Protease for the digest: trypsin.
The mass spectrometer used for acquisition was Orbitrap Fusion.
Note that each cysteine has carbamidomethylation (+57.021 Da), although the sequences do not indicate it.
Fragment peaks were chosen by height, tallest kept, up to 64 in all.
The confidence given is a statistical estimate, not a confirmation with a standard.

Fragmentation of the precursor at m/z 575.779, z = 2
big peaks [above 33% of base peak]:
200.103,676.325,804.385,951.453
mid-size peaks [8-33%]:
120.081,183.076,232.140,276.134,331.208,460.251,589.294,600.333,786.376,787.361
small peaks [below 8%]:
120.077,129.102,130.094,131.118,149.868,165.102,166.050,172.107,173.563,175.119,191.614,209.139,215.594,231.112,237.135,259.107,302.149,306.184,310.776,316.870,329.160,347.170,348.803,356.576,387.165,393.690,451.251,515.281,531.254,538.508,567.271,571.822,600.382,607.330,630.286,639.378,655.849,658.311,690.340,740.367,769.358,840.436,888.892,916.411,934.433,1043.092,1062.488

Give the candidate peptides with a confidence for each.
#1 AQFQSEEVGR	99%

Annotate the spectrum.
y1 (175.119), y2 (232.140), y3 (331.208), y4 (460.251), y5 (589.294), y6 (676.325), y7 (804.385), y8 (951.453), b2 (200.103), b3 (347.170), y6-H2O (658.311), y7-H2O (786.376), y7-NH3 (787.361), y7-H2O(2+) (393.690), y8-NH3 (934.433), y9-NH3 (1062.488), y9-H2O(2+) (531.254), b2-NH3 (183.076), b3-H2O (329.160), a2 (172.107), QF internal (276.134), imm(F) (120.081)

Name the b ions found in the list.
b2 and b3.

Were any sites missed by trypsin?
Zero.

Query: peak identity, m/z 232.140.
The ion y2 gives the peak at m/z 232.140; it corresponds to the last 2 residues (GR), charge 1+.

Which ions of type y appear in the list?
y1, y2, y3, y4, y5, y6, y7 and y8.